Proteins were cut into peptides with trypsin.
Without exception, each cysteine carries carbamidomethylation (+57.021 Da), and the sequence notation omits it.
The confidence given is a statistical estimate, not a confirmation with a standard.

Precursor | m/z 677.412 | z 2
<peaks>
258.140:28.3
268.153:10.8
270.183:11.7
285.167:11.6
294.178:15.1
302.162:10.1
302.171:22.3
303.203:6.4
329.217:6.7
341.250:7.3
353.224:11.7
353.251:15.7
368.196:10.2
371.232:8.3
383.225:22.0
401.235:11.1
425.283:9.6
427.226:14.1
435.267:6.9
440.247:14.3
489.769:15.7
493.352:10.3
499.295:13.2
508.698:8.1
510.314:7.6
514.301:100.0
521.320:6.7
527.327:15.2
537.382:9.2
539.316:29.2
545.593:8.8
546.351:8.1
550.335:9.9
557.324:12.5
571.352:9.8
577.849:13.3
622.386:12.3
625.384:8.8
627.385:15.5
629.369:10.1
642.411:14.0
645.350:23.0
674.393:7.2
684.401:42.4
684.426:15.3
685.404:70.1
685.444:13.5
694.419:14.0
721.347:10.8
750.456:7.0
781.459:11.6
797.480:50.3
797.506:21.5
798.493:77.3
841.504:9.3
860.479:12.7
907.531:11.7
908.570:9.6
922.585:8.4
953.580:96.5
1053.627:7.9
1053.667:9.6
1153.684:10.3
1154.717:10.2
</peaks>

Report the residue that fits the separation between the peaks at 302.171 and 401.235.
Gap 99.064: valine (V), residue mass 99.068.

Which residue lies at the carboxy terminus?
Lysine, written K.

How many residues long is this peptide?
14 residues.

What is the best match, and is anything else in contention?
SITVGVIGLPNVGK (0.99)

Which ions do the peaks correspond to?
270.183 = int GVI; 302.171 = b3; 303.203 = y3; 383.225 = b4-H2O; 401.235 = b4; 440.247 = b5-H2O; 514.301 = y5; 539.316 = b6-H2O; 557.324 = b6; 625.384 = y13-NH3²⁺; 627.385 = y6; 684.401 = y7; 797.480 = y8; 953.580 = y10; 1153.684 = y12

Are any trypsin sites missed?
No missed sites.

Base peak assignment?
m/z 514.301 corresponds to y5, i.e. the last 5 residues (PNVGK), charge 1+.

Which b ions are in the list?
b3, b4 and b6.

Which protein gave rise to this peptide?
Guanine nucleotide-binding protein-like 3 homolog (LOC104236425, A0A1U7XNX2, Nicotiana sylvestris), residues 270 to 283; it is shared, with other genes numbering 1.